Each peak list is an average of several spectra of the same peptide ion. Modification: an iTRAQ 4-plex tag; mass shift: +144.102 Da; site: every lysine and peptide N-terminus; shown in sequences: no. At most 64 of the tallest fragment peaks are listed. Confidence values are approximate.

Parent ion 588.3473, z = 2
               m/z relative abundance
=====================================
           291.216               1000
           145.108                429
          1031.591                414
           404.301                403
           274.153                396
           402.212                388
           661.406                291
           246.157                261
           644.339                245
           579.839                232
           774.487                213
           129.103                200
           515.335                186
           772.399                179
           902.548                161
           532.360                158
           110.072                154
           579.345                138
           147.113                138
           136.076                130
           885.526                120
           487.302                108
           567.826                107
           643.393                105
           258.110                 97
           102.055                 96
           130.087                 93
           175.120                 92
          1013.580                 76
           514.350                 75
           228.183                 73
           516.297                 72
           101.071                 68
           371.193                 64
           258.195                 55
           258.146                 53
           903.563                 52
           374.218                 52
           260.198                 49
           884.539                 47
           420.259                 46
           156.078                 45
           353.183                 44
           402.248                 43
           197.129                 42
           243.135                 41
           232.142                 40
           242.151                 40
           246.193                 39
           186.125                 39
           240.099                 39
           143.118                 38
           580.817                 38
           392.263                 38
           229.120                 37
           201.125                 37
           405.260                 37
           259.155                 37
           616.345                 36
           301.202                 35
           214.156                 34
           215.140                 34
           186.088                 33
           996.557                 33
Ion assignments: 291.22 = y1 +K, 404.30 = y2 +L, 532.36 = y3 +Q, 661.41 = y4 +E, 774.49 = y5 +L, 902.55 = y6 +Q, 274.15 = b1 +E, 402.21 = b2 +Q, 644.34 = b4 +LE, 772.40 = b5 +Q, 514.35 = y3-H2O, 515.34 = y3-NH3, 643.39 = y4-H2O, 884.54 = y6-H2O, 885.53 = y6-NH3, 246.16 = a1, 374.22 = a2, 487.30 = a3, 616.35 = a4, 579.35 = precursor-H2O^2, 579.84 = precursor-NH3^2, 214.16 = int(QL-CO), 215.14 = int(LE-CO), 240.10 = int(EQ-H2O), 242.15 = int(QL), 243.14 = int(LE), 258.11 = int(EQ), 353.18 = int(QLE-H2O), 371.19 = int(QLE), 101.07 = imm. Q, 102.06 = imm. E, 145.11 = cleaved tag, 903.56 = y6 isotope
Rank 1: EQLEQLK
Assignment confidence: high
Lower-ranked matches: none
PTMs: only the fixed ones
Formula: C46[13C]6H90N12[15N]2O16
Calculated mass: 1174.6801 Da

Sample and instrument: The sample was prepared from Plasmodium falciparum. For these spectra the fragmentation method was HCD.